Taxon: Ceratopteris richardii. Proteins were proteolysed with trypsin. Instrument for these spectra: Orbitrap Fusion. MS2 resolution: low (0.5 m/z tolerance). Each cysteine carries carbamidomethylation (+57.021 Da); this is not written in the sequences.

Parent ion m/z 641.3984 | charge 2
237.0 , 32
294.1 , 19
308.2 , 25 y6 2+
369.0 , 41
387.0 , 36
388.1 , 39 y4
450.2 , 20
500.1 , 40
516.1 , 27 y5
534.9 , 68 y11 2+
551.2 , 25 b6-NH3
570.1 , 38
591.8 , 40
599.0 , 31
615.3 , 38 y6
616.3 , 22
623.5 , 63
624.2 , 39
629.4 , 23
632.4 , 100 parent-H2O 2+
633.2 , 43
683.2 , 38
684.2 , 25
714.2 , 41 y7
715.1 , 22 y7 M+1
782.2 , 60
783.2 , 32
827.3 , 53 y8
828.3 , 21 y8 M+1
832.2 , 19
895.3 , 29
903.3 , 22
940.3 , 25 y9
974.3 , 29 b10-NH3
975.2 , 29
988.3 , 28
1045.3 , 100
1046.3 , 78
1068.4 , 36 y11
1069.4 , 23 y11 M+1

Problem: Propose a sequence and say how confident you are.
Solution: NVGALLVVKPSGK
Match probability: 99%

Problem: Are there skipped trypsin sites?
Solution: None were missed.

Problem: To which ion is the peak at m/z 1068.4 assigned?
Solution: The signal at m/z 1068.4 is annotated y11: the last 11 residues (GALLVVKPSGK), charge 1+.

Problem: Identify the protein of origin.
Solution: CBS domain-containing protein (KP509_04G044300, A0A8T2UWG9), residues 89 to 101.

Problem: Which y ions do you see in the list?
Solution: y4, y5, y6, y7, y8, y9 and y11.